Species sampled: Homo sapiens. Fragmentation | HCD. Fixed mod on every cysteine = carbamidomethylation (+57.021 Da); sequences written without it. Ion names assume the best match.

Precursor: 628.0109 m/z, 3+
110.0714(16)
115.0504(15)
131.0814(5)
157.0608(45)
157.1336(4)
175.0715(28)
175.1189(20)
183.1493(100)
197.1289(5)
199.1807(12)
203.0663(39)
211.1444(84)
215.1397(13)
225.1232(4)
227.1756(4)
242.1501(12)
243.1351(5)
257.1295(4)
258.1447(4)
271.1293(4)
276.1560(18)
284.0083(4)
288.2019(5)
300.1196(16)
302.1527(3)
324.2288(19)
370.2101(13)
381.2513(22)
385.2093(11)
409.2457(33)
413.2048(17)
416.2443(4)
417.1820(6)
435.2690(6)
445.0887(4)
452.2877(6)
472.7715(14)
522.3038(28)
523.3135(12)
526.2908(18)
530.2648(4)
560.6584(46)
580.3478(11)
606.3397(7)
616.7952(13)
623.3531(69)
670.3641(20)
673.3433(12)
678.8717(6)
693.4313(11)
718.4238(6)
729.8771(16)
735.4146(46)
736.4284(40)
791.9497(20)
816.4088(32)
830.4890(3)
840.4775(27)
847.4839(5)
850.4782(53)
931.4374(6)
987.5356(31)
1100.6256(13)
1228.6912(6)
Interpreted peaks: 175.12 (y1), 288.20 (y2), 435.27 (y3), 522.30 (y4), 623.35 (y5), 736.43 (y6), 850.48 (y7), 987.54 (y8), 1100.63 (y9), 1228.69 (y10), 678.87 (y11^2), 735.41 (y12^2), 791.95 (y13^2), 840.48 (y14^2), 560.66 (y14^3), 203.07 (b2), 300.12 (b3), 413.20 (b4), 526.29 (b5), 718.42 (y6-18), 606.34 (y10-17^2), 670.36 (y11-17^2), 175.07 (a2), 385.21 (a4), 183.15 (int PL-28), 197.13 (int IT-18), 199.18 (int LL-28), 211.14 (int PL), 215.14 (int IT), 227.18 (int LL), 242.15 (int LQ), 324.23 (int PLL), 370.21 (int LQQ), 452.29 (int PLLQ), 580.35 (int PLLQQ), 693.43 (int PLLQQI), 110.07 (H immonium)
Matches:
1. SDPLLQQIHNITSFIR (99%)
Modified residues: none | Formula: C84H136N24O25 | Theoretical neutral mass: 1881.0108 Da | Bonds covered: 14 of 15 | Species: Homo sapiens | Observed mass: 1881.011 Da | Order not fixed by the main ion series: S1-D2